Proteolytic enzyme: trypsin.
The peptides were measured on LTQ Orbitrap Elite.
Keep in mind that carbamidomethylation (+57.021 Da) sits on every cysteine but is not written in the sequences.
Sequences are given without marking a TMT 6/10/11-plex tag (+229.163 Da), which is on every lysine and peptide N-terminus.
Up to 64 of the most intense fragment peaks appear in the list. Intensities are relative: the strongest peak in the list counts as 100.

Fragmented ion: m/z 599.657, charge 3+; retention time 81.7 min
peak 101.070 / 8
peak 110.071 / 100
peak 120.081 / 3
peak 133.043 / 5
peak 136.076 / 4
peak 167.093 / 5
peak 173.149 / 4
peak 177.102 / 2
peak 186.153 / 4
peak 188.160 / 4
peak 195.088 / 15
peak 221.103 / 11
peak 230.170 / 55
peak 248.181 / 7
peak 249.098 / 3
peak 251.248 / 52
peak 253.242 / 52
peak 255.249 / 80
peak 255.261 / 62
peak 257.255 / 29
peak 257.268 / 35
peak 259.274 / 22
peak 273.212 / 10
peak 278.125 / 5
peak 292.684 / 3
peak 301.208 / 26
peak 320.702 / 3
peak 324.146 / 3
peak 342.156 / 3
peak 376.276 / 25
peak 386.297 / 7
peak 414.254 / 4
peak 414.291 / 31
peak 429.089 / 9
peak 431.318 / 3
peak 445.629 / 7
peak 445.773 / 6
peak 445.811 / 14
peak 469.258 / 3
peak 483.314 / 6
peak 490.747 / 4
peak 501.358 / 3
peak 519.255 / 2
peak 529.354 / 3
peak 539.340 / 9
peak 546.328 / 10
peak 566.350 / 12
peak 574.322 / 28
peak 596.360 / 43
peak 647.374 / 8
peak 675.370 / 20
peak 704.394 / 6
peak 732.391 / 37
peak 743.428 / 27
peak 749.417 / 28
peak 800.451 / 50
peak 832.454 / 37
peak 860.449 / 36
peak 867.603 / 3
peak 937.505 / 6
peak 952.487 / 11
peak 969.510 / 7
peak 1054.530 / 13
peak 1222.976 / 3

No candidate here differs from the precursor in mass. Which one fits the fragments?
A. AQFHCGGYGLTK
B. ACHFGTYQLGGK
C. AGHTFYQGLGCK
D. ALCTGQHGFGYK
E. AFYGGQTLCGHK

D = ALCTGQHGFGYK.

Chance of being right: 0.99
Interpreted peaks: Imm-H at 110.07 | intact tag at 230.17 | y(5) at 800.45 | y(3) at 596.36 | b(5) at 732.39 | a(6) at 832.45 | b(6) at 860.45 | b(2) at 414.29 | b(3) at 574.32 | y(4) at 743.43 | b(1) at 301.21 | y(1) at 376.28 | b(4) at 675.37 | internal HG at 195.09 | b(8) at 1054.53 | a(3) at 546.33 | a(1) at 273.21 | y(2) at 539.34 | Imm-Q at 101.07 | a(4) at 647.37 | a(2) at 386.30 | y(6) at 937.51 | a(5) at 704.39 | internal HG-CO at 167.09 | Imm-C(cam) at 133.04 | Imm-Y at 136.08 | b(7)-NH3²⁺ at 490.75 | y(6)²⁺ at 469.26 | Imm-F at 120.08 | internal HGF at 342.16 | b(8)-NH3²⁺ at 519.26